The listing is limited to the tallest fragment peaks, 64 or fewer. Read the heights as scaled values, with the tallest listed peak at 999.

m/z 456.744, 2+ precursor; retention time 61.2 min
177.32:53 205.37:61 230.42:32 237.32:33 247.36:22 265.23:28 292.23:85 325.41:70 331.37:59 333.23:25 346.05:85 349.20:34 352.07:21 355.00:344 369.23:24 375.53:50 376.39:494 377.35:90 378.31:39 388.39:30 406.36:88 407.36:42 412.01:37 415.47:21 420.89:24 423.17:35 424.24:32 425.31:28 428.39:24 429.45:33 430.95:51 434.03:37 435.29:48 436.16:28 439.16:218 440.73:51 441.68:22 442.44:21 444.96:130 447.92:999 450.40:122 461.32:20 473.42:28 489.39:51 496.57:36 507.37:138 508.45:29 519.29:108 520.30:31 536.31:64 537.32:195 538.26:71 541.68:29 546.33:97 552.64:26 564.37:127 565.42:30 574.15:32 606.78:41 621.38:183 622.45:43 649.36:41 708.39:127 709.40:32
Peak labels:
y1	376.39
y2	507.37
y3	564.37
y4	621.38
y5	708.39
y5^2	355.00
b3	292.23
b4	349.20
b5	406.36
b6	537.32
y3-18	546.33
b6-18	519.29
prec-18^2	447.92
y1 M+1	377.35
y2 M+1	508.45
b6-18 M+1	520.30
b6 M+1	538.26
y3 M+1	565.42
y4 M+1	622.45
y5 M+1	709.40
Possible identities:
#1 GFSGGMK(tmt): 0.99
PTMs: a TMT 6/10/11-plex tag on K7 | Formula: C37[13C]4H66N9[15N]O11S | Theoretical neutral mass: 911.4738 Da | Explained intensity: 63% | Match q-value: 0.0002 | Residues the ladder does not order: G1-F2

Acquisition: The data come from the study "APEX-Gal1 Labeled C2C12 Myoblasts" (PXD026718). Sample organism: Mus musculus. Sample conditions: strain: C2C12; material: myoblast cells; treatment: APEX-galectin-1 proximity labeling; extract: streptavidin enrichment of biotinylated proteins. The digest was prepared with trypsin. Mass spectrometer Orbitrap Fusion, fragmentation CID. Expect fragment mass errors of up to 0.5 m/z.